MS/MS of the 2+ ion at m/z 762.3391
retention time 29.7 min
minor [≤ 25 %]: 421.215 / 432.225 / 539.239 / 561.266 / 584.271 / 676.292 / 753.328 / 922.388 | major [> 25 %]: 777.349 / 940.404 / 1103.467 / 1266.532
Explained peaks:
y3 +QER	432.225
y4 +E	561.266
y5 +D	676.292
y7 +YT	940.404
y8 +Y	1103.467
y9 +Y	1266.532
b4	421.215
b5 +Y	584.271
y7-H2O	922.388
prec-H2O++	753.328
Proposed sequence: SGIYYYTDEQER
Confidence: high
Alternatives: n/a
Mods: none
Calculated monoisotopic mass: 1522.6576 Da
Precursor mass error: +4.0 ppm
Matched intensity: 89%
Bond coverage: 6 of 11
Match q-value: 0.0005

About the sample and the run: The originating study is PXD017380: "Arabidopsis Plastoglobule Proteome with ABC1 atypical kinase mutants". Species of origin: Arabidopsis thaliana. enzyme=trypsin. Instrument of acquisition: Q Exactive.